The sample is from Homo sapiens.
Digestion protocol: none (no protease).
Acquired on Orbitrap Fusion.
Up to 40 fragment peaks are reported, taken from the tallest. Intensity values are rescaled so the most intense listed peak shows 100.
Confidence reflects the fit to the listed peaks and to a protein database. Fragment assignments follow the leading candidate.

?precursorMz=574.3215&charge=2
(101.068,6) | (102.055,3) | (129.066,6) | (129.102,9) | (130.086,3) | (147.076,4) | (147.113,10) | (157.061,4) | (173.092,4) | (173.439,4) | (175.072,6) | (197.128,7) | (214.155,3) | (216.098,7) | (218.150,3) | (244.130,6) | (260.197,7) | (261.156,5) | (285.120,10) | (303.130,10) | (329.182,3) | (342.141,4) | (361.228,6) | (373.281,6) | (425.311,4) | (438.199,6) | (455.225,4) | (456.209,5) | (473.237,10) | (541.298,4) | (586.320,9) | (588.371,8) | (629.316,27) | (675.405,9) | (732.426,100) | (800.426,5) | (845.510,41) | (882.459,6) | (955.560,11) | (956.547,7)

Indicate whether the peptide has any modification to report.
No modifications to list.

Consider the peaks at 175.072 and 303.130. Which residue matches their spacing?
The gap comes to 128.058. The residue that fits is glutamine (Q), residue mass 128.059.

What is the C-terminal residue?
Lysine, symbol K.

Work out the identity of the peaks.
129.102  y1-H2O
130.086  y1-NH3
147.076  a2
147.113  y1
157.061  b2-H2O
175.072  b2
216.098  int(SQ)
260.197  y2
285.120  b3-H2O
303.130  b3
329.182  int(SQI)
373.281  y3
455.225  b5-H2O
456.209  b5-NH3
473.237  b5
588.371  y5
675.405  y6
732.426  y7
845.510  y8
955.560  y9-H2O
956.547  y9-NH3

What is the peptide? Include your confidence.
SSQIGSSQLLK (0.99)

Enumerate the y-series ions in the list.
y1, y2, y3, y5, y6, y7 and y8.

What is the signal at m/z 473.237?
You are looking at b5 at m/z 473.237, which corresponds to the first 5 residues (SSQIG), charge 1+.